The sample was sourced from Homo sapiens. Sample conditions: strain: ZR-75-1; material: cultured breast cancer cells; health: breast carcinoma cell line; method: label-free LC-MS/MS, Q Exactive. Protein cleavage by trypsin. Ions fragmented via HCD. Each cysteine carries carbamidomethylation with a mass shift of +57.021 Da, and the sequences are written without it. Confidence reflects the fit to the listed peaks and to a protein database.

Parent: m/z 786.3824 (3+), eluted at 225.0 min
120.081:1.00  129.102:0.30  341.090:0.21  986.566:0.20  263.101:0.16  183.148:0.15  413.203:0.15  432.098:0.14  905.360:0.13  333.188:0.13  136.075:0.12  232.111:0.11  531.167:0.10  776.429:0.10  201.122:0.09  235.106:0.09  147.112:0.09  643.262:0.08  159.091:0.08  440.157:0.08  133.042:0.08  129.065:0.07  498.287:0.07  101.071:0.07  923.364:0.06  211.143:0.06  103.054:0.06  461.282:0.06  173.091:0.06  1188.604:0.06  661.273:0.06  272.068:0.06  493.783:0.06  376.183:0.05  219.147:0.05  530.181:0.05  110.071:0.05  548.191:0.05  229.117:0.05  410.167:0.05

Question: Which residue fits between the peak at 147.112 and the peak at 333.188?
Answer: Gap of 186.076 observed, consistent with residue mass 186.079 for tryptophan (W).

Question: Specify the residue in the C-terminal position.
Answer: Lysine, written K.

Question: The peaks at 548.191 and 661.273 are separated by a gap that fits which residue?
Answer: Difference 113.082, in line with leucine or isoleucine (L/I) (residue mass 113.084).

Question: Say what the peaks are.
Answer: 147.112 -> y1 | 333.188 -> y2 | 461.282 -> y3 | 776.429 -> y6 | 986.566 -> y8 | 493.783 -> y8^2 | 1188.604 -> y10 | 548.191 -> b4 | 661.273 -> b5 | 923.364 -> b7 | 129.102 -> y1-H2O | 272.068 -> b2-NH3 | 432.098 -> b3-NH3 | 530.181 -> b4-H2O | 531.167 -> b4-NH3 | 643.262 -> b5-H2O | 905.360 -> b7-H2O | 101.071 -> a1 | 183.148 -> internal-PL-CO | 201.122 -> internal-LS | 211.143 -> internal-PL | 229.117 -> internal-DL | 235.106 -> internal-FD-CO | 263.101 -> internal-FD | 376.183 -> internal-LFD | 410.167 -> internal-FDF | 413.203 -> internal-SDPL | 120.081 -> F immonium | 133.042 -> C(cam) immonium | 159.091 -> W immonium

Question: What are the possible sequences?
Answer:
  QCCVLFDFVSDPLSDLKWK (0.99)

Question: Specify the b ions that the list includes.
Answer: b4, b5 and b7.